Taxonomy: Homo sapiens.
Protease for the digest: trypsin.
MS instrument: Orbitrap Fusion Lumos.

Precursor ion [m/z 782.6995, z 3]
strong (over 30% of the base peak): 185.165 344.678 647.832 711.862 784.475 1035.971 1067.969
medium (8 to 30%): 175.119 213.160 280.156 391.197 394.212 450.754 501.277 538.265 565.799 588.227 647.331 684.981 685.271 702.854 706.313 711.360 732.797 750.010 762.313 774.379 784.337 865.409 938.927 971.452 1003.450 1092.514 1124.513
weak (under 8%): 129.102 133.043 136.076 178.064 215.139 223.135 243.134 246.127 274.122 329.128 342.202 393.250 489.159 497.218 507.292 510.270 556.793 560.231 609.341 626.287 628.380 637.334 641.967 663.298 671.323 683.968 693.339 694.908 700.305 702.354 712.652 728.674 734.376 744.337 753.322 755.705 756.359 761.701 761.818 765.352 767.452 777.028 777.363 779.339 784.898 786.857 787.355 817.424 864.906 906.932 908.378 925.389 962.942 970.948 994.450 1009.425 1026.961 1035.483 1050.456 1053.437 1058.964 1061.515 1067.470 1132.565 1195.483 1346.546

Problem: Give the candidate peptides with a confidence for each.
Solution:
- VLEEM(ox)RC(triox)QYETLVENNRR (0.90)

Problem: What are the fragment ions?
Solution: 136.08 -> imm(Y); 175.12 -> y1; 185.17 -> a2; 213.16 -> b2; 223.14 -> y3++; 280.16 -> y4++; 342.20 -> b3; 344.68 -> y5++; 394.21 -> y6++; 450.75 -> y7++; 501.28 -> y8++; 556.79 -> y9-H2O++; 565.80 -> y9++; 647.33 -> y10++; 647.83 -> y10++ iso1; 671.32 -> y5-NH3; 702.35 -> y11-H2O++; 711.36 -> y11++; 774.38 -> b6; 777.03 -> precursor-NH3+++; 777.36 -> precursor-NH3+++ iso1; 786.86 -> y12++; 787.36 -> y12++ iso1; 864.91 -> y13++; 1053.44 -> b8; 1058.96 -> y16-NH3++; 1067.47 -> y16++